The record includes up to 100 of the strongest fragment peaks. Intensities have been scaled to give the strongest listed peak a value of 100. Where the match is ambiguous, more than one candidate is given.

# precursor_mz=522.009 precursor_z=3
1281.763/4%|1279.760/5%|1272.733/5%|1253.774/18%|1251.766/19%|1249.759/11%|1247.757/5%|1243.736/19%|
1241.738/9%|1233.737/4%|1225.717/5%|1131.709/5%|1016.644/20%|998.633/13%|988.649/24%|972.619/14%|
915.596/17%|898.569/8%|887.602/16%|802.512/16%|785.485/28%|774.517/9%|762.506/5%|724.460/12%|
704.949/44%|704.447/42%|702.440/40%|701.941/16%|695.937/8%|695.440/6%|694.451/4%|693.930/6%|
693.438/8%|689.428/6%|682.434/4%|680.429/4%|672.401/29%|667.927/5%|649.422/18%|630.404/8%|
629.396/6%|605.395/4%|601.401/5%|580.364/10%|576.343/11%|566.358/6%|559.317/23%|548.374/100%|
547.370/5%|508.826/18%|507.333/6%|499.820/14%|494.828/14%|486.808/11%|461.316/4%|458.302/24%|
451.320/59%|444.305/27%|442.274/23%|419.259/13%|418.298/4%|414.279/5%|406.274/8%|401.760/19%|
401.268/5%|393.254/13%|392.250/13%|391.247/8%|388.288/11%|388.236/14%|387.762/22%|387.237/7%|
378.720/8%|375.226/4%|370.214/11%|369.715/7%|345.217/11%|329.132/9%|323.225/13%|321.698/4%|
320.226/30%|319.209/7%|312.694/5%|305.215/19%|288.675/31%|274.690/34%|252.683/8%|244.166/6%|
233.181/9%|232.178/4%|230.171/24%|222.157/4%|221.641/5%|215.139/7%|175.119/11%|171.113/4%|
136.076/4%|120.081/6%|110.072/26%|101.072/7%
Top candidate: [+304.2071]-RDLLLTPK[+304.2071], probability 75%; [+304.2071]-RDLILTPK[+304.2071], probability 20%
These differ only by I and L, which have the same mass.
Observed mass: 1563.005 Da
Assignments for the leading candidate:
274.69,y2++
288.68,b2++
305.22,tag ion
345.22,b3++
401.76,b4++
451.32,y1
458.30,b5++
461.32,b1
499.82,b6-H2O++
508.83,b6++
548.37,y2
559.32,b2-NH3
576.34,b2
649.42,y3
672.40,b3-NH3
689.43,b3
762.51,y4
774.52,a4
785.49,b4-NH3
802.51,b4
887.60,a5
898.57,b5-NH3
915.60,b5
988.65,a6
998.63,b6-H2O
1016.64,b6

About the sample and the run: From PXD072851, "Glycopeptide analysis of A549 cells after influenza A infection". Sample conditions: organism: Homo sapiens; influenza A virus; strain: A549; material: cells; fraction: F13. For digestion, trypsin was used. Fragmentation type: HCD.